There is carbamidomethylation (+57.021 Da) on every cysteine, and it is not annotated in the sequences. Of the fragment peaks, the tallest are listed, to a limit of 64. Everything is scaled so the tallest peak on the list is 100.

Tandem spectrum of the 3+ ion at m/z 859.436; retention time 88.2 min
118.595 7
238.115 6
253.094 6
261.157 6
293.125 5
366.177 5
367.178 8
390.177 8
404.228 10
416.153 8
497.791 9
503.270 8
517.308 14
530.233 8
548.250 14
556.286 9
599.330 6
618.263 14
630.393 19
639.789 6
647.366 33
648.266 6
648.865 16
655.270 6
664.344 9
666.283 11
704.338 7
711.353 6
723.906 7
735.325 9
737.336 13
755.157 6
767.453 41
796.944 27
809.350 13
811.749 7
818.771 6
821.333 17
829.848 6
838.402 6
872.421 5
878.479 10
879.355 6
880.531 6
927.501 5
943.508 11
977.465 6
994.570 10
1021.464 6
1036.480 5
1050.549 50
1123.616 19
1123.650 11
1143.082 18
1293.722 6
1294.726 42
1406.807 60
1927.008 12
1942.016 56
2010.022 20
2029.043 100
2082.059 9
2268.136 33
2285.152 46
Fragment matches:
- 404.23: y3
- 517.31: y4
- 630.39: y5
- 767.45: y6
- 880.53: y7
- 994.57: y8
- 497.79: y8²⁺
- 1123.62: y9
- 1293.72: y11
- 647.37: y11²⁺
- 1406.81: y12
- 796.94: y13²⁺
- 878.48: y14²⁺
- 1942.02: y16
- 2029.04: y17
- 1050.55: y18²⁺
- 2285.15: y20
- 1143.08: y20²⁺
- 548.25: b6
- 821.33: b9
- 2082.06: y18-H2O
- 2268.14: y20-NH3
- 530.23: b6-H2O
- 390.18: int(GFGQ)
Ranked matches:
1. SGFGQASGEYWLGLENIHLLTQR (0.99)
Chemical formula: C116H174N32O35
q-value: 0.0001

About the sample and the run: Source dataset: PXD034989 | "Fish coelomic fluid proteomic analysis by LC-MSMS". The protein sample was treated with trypsin for digestion. Instrument = timsTOF Pro.